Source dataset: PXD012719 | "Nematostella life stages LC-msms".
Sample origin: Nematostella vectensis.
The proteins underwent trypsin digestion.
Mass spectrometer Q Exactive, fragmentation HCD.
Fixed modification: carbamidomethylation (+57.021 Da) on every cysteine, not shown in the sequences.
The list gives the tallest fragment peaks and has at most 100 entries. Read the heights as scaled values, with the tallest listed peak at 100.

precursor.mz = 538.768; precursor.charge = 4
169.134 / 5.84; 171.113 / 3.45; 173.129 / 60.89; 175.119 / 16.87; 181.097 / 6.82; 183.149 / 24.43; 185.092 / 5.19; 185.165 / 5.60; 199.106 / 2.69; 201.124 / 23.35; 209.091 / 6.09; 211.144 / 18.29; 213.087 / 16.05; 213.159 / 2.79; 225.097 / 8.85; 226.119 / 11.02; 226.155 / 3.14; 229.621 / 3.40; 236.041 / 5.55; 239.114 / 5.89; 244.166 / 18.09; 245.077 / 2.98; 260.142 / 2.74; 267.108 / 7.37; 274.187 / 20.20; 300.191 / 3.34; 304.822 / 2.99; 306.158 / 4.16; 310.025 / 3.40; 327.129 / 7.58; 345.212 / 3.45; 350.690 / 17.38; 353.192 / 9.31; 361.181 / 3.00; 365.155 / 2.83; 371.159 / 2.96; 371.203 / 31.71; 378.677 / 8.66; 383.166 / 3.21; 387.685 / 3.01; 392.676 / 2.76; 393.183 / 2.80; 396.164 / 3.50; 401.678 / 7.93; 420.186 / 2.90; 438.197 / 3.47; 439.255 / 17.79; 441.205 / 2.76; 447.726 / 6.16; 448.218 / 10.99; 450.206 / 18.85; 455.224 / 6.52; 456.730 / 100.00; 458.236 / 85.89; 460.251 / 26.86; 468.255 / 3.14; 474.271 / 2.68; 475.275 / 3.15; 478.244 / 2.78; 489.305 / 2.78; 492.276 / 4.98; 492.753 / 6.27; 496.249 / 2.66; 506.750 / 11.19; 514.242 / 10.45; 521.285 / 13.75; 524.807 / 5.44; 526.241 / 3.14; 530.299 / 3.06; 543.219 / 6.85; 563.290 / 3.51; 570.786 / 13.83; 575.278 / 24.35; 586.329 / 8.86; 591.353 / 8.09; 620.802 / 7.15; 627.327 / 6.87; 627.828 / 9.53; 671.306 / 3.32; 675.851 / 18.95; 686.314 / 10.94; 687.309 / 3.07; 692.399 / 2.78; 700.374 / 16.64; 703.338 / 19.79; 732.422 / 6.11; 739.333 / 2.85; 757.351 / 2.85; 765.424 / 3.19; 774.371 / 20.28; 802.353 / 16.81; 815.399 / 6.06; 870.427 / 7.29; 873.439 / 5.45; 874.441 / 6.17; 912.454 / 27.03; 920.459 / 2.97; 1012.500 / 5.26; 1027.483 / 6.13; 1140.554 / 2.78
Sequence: MKHEFEPLLDPDNKPGER
P(correct): 99%
Alternatives: -
Modified residues: none | Chemical formula: C94H146N26O30S | Cleavages seen: 14 of 17 | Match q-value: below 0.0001 | Species: Nematostella vectensis | Observed mass: 2151.043 Da | Residues the ladder does not order: M1-K2, F5-E6, G16-E17
Assignments: y1 (175.119); y3 (361.181); y3^2+ (181.097); y4 (458.236); y4^2+ (229.621); y5 (586.329); y6 (700.374); y6^2+ (350.690); y7 (815.399); y8 (912.454); y8^2+ (456.730); y8^3+ (304.822); y9 (1027.483); y9^2+ (514.242); y10 (1140.554); y10^2+ (570.786); y11^2+ (627.327); y12^2+ (675.851); b2 (260.142); b3^2+ (199.106); b4 (526.241); b6 (802.353); b6^2+ (401.678); b7^2+ (450.206); b8 (1012.500); b8^2+ (506.750); b9^2+ (563.290); b10^2+ (620.802); y4-NH3 (441.205); y8-H2O^2+ (447.726); y8-NH3^2+ (448.218); b6-H2O^2+ (392.676); internal PL-CO (183.149); internal DP-CO (185.092); internal PL (211.144); internal DP (213.087); internal KP (226.155); internal HE-CO (239.114); internal HE (267.108); internal PDN (327.129); internal PLLD (439.255); internal PDNK (455.224); internal HEFE (543.219); y11^2+ isotope (627.828)